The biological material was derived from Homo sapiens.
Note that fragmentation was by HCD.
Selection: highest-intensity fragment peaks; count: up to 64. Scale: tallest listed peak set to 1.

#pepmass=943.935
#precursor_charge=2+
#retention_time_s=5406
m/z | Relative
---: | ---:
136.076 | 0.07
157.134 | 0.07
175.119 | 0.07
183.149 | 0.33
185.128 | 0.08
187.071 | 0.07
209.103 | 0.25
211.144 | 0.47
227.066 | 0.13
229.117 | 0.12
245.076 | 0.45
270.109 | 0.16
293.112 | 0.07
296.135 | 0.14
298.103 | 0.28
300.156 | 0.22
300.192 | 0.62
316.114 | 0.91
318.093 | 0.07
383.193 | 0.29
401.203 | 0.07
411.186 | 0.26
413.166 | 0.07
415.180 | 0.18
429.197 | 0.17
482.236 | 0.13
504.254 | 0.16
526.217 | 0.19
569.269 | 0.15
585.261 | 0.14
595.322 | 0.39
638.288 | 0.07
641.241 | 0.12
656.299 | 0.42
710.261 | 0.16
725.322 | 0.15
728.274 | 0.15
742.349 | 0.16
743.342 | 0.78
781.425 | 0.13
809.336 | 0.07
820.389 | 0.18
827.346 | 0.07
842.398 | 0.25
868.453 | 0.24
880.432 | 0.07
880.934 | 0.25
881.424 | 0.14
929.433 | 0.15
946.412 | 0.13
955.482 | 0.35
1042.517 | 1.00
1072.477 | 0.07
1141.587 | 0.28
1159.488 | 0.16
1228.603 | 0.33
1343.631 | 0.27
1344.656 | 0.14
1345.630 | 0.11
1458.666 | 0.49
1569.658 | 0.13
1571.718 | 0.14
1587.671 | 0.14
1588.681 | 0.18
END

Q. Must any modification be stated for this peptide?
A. No modifications to list.

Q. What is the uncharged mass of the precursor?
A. First m/z − 1.00728, then × 2: 1885.855 Da.

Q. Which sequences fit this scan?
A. EDALDDSVSSSSVHASPLA
Assignment confidence: 99%

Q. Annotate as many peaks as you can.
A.
mz,ion
183.15,internal PL-28
185.13,y(2)-18
187.07,internal DA
209.10,internal HA
211.14,internal PL
227.07,b(2)-18
229.12,internal LD
245.08,b(2)
296.14,internal HAS
298.10,b(3)-18
300.16,internal DAL
300.19,y(3)
316.11,b(3)
318.09,internal DDS
401.20,a(4)
411.19,b(4)-18
415.18,internal DALD
429.20,b(4)
526.22,b(5)-18
595.32,y(6)
641.24,b(6)-18
728.27,b(7)-18
781.43,y(8)
827.35,b(8)-18
868.45,y(9)
955.48,y(10)
1042.52,y(11)
1141.59,y(12)
1228.60,y(13)
1343.63,y(14)
1458.67,y(15)
1569.66,b(16)-18
1587.67,b(16)
1588.68,b(16) isotope

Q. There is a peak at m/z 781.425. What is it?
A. That's y(8) at m/z 781.425, in other words the last 8 residues (SVHASPLA), charge 1+.

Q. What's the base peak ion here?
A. m/z 1042.517 corresponds to y(11), i.e. the last 11 residues (SSSSVHASPLA), charge 1+.

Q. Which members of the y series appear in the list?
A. y3, y6, y8, y9, y10, y11, y12, y13, y14 and y15.